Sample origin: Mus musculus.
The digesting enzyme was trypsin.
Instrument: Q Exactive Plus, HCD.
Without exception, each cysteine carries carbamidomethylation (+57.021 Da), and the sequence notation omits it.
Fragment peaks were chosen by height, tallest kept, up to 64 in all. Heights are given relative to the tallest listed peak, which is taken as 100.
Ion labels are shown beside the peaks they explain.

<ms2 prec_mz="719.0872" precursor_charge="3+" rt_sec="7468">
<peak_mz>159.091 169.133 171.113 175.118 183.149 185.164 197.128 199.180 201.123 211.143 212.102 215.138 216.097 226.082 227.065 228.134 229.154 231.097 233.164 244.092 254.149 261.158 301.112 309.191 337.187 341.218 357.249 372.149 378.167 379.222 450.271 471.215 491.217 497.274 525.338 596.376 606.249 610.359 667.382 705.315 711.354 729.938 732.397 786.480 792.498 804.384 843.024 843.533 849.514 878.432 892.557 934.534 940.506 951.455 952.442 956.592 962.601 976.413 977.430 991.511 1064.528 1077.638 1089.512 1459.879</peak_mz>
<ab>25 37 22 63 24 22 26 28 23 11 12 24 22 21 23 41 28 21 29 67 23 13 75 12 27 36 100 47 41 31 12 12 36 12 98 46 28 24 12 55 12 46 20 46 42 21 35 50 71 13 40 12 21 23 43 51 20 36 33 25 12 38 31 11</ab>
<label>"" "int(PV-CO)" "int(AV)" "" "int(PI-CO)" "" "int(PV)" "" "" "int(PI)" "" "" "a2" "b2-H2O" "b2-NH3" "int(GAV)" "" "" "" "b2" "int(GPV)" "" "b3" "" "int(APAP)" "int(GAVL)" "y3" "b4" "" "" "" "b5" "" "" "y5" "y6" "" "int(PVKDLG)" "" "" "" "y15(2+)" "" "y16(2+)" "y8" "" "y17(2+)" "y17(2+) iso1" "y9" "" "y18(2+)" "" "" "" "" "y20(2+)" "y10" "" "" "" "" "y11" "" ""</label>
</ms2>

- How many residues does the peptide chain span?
  Length: 22 residues.

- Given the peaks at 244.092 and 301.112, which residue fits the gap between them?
  Gap 57.020: glycine (G), residue mass 57.021.

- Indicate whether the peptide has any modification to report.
  No modifications to list.

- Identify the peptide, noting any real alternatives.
  DQGAVLLGPVKDLGPVAPAPIK (high, 99%)

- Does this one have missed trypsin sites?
  Yes; the enzyme missed 1, after K11.

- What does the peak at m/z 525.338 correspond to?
  The peak at m/z 525.338 is the ion y5, which here means the last 5 residues (PAPIK), charge 1+.

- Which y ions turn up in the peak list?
  y3, y5, y6, y8, y9, y10, y11, y15, y16, y17, y18 and y20.

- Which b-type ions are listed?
  b2, b3, b4 and b5.